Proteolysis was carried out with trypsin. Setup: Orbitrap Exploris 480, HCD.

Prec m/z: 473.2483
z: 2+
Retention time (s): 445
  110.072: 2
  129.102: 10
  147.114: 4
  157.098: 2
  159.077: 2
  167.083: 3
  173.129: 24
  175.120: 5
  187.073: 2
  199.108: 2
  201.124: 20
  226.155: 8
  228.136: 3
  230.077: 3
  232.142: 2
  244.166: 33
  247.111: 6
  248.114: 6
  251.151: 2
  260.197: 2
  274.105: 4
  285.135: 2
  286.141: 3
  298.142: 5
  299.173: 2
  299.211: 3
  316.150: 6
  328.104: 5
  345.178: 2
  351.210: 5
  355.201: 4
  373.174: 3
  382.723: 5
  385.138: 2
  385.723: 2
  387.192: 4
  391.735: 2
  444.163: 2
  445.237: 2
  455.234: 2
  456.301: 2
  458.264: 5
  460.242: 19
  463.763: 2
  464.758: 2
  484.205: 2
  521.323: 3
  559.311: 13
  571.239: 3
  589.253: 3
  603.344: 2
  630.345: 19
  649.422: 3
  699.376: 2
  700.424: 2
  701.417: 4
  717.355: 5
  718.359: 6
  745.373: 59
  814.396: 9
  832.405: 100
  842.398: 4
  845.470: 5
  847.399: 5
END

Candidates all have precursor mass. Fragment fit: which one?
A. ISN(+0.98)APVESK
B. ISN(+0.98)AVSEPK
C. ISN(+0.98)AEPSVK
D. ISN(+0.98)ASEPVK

The answer is ISN(+0.98)AVSEPK, option B.

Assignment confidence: 0.99
Ions assigned: 129.102: y(1)-H2O+ | 147.114: y(1)+ | 159.077: int(N(+0.98)A-CO) | 173.129: a(2)+ | 187.073: int(N(+0.98)A) | 201.124: b(2)+ | 226.155: y(2)-H2O+ | 244.166: y(2)+ | 274.105: int(SN(+0.98)A) | 286.141: int(N(+0.98)AV) | 298.142: b(3)-H2O+ | 316.150: b(3)+ | 355.201: y(3)-H2O+ | 373.174: int(SN(+0.98)AV) | 387.192: b(4)+ | 460.242: y(4)+ | 559.311: y(5)+ | 630.345: y(6)+ | 745.373: y(7)+ | 814.396: y(8)-H2O+ | 832.405: y(8)+